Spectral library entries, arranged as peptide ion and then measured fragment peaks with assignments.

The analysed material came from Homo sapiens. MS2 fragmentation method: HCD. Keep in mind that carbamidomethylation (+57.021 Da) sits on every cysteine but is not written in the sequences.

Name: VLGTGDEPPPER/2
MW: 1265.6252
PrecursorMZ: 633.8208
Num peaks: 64
102.056 7 immonium E
129.102 2
130.086 1
133.127 2
143.118 2 internal LG-CO
147.113 2
159.076 9 internal GT
171.113 7 internal LG
173.057 2 internal GD
175.119 10 y1
181.139 5
185.165 66 a2
185.182 2
198.088 2 internal GTG-H2O
201.123 2
208.160 1
213.160 28 b2
216.098 2 internal GTG
217.083 3 internal DE-CO
229.118 2
245.077 5 internal DE
254.149 1 internal LGT-H2O
270.181 8 b3
272.162 2 internal LGT
274.103 2 internal TGD
277.199 2
298.164 9
302.100 2 internal GDE
313.115 4
326.209 4
331.127 2 internal GTGD
371.229 4 b4
401.214 7 y3
403.147 2 internal TGDE
424.145 2
426.201 2
442.154 4
481.243 1 y4-NH3
498.268 14 y4
518.739 11 y10-H2O(2+)
527.745 1 y10(2+)
555.244 2
573.253 1
575.276 4 y11-H2O(2+)
578.295 5 y5-NH3
584.292 2 y11(2+)
595.321 100 y5
624.813 2 prec-H2O(2+)
636.299 2
654.308 2 b7-H2O
706.352 4 y6-H2O
724.362 17 y6
734.323 3
734.438 1
769.378 1 b8
775.355 2
839.394 9 y7
896.412 27 y8
979.439 1
997.463 13 y9
1036.474 10 y10-H2O
1054.482 80 y10
1096.532 2
1167.556 7 y11
How sure: 99%

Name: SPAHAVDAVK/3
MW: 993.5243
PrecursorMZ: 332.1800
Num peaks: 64
110.072 37 immonium H
117.054 10
120.081 9
129.102 41 y1-H2O
130.087 39 y1-NH3
133.086 10
141.102 10
143.118 8
147.113 51 y1
149.059 9
157.083 29
157.097 24 a2
159.066 20
172.115 28
175.119 37
176.990 43
181.108 11
185.092 8 b2
185.165 16
192.077 9
199.180 10
209.103 34
213.160 12
217.137 73
223.064 15
224.637 24
239.149 24
245.131 9
246.181 15 y2
254.009 8
256.001 11
268.152 8
280.140 8 internal AHA
284.010 13
286.140 11 internal AVD
288.142 37
290.145 35
290.978 17
296.149 13
303.171 48 y9(3+)
306.156 16 internal PAH
308.132 14
317.219 20 y3
357.178 12 internal AVDA
370.209 49 y7(2+)
377.194 20 internal PAHA
388.208 11
393.187 9 b4
401.176 13
405.727 29 y8(2+)
419.189 95
432.245 41 y4
454.252 24 y9(2+)
464.223 8 b5
494.236 12
531.315 20 y5
532.272 100
542.256 13
565.273 9
591.291 14 internal PAHAVD
593.301 9
602.352 36 y6
662.326 30
739.411 15 y7
How sure: 90%

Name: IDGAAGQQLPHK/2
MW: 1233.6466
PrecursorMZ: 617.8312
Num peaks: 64
120.081 7
129.066 8 internal GA
129.102 7 y1-H2O
136.076 7
144.521 4
147.113 11 y1
157.134 8
166.061 6
173.056 11 internal DG
175.119 22
183.113 6
187.144 4
197.129 6
200.103 6 internal GAA
201.123 13 a2
212.103 5
229.118 18 b2
235.119 33 internal PH
243.134 7
244.093 20 internal DGA
244.129 5
244.165 4
253.130 6
257.125 6 internal QQ
261.158 6
266.161 10 y2-H2O
284.172 23 y2
286.140 40 b3
294.156 6
311.172 12
315.131 9 internal DGAA
324.156 4
329.182 7 a4
339.166 4 b4-H2O
341.182 6
348.204 6 internal LPH
357.178 5 b4
358.209 45
363.215 12 y3-H2O
375.236 7
381.224 100 y3
385.184 6 internal AGQQ
404.229 6 y7(2+)
439.747 9 y8(2+)
445.679 10
445.723 4
445.754 21
494.308 9 y4
503.775 5 y10(2+)
553.308 42
605.343 6 y5-NH3
622.368 6 y5
632.344 6
733.390 7
741.353 6 b8
750.425 5 y6
790.421 8 y7-NH3
807.446 32 y7
878.483 22 y8
940.522 10
1006.542 23 y10
1090.374 4
1121.570 22 y11
1131.950 4
How sure: 99%

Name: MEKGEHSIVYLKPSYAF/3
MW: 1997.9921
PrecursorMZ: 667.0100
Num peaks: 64
110.072 10 immonium H
120.082 67 immonium F
129.104 62
136.077 47 immonium Y
166.088 100 y1
173.130 11
185.094 17 internal PS
188.076 16
233.098 47 a2
235.146 9 internal VY-CO
237.125 32 y2
242.188 14 internal LK
261.093 47 b2
263.142 14 internal VY
330.148 19 internal PSY-H2O
341.220 11
342.664 17
348.158 37 internal PSY
356.661 29 b6(2+)
359.031 27
376.225 18 internal IVY
377.175 8
377.667 13
391.168 45 b7-H2O(2+)
400.177 85 b7(2+)
401.186 10
419.197 50 internal PSYA
433.716 29
442.722 60
447.714 36 b8-H2O(2+)
452.228 11 internal KGEH
456.721 37 b8(2+)
476.253 15 internal KPSY
492.257 21
506.253 35 b9(2+)
521.250 11
539.264 17
547.293 30
584.277 81 y5
587.789 19 b10(2+)
644.332 10 b11(2+)
652.351 17
712.369 33 y6
713.391 16
751.418 16
752.405 21
781.335 17 b7-H2O
799.347 35 b7
823.440 22
825.459 31 y7
851.475 9
860.960 9 y15-H2O(2+)
869.974 15 y15(2+)
894.406 10
912.433 24 b8
914.481 9
934.490 9 y16(2+)
988.523 57 y8
1011.506 29 b9
1027.575 10
1087.592 44 y9
1174.560 20 b10
1287.661 34 b11
1304.671 11
How sure: 99%

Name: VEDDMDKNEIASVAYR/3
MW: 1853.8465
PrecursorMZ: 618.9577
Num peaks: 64
129.102 16
136.076 23 immonium Y
157.134 11 internal IA-CO
159.113 4
175.119 15 y1
185.129 7 internal IA
201.123 47 a2
207.062 9
226.119 5
229.118 33 b2
244.093 4 internal NE
244.129 4 internal DK
246.156 11
258.145 4 internal ASV
265.118 5
293.113 7
321.156 7 y2-NH3
335.702 4
338.182 7 y2
344.145 5 b3
348.192 4
392.193 4 y3-NH3
409.220 29 y3
432.220 5
460.233 4
477.130 4 internal DDMD
497.928 5
508.288 17 y4
532.784 9
538.715 6 b9(2+)
545.305 5
564.615 7
568.303 10
575.814 7 y10(2+)
575.943 4
576.304 4
595.321 58 y5
623.819 5
632.332 14
666.357 100 y6
674.349 4
681.330 6
689.846 30 y12-H2O(2+)
698.854 7 y12(2+)
705.233 4
746.387 17
756.359 6 y13(2+)
761.378 22
779.443 20 y7
804.869 5 y14-H2O(2+)
805.363 9 y14-NH3(2+)
813.875 26 y14(2+)
848.305 8
869.392 6 y15-H2O(2+)
869.888 8 y15-NH3(2+)
878.397 12 y15(2+)
890.421 15
908.485 13 y8
977.350 4
1022.529 19 y9
1053.487 13
1059.392 4 b9-NH3
1076.420 26 b9
1265.647 4 y11
How sure: 99%